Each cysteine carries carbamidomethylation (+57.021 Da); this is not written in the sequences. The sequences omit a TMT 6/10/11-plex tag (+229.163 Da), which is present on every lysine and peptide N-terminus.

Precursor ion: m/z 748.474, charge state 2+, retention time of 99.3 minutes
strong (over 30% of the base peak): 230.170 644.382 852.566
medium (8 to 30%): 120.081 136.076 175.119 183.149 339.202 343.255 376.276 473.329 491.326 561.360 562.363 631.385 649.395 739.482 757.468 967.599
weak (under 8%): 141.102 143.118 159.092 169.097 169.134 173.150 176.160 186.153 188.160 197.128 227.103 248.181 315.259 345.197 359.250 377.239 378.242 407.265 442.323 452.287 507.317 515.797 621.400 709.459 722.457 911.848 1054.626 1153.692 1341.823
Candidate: LVSDIPIQLLR
Conf.: 99%
Mods: only the fixed ones
Elemental formula: C66[13C]4H123N16[15N]O18
Backbone bonds with an ion: 6 of 10
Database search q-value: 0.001
From protein: Cytochrome P450 7B1 (Cyp7b1, Q60991)
Location: 224-234
Species: Mus musculus
Specificity: one end was not made by the enzyme
Peaks accounted for: {"y1": 175.119, "intact tag": 230.170, "a1": 315.259, "int. PIQ": 339.202, "b1": 343.255, "b2": 442.323, "int. IPIQ": 452.287, "b4": 644.382, "y6-17": 722.457, "y6": 739.482, "b5": 757.468, "y7": 852.566, "b7": 967.599, "y9": 1054.626, "y10": 1153.692}

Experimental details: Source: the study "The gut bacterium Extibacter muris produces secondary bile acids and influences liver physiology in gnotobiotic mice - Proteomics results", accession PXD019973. Taxonomy: Mus musculus. Conditions of this sample: material: liver. enzyme=trypsin. Recorded on Q Exactive HF.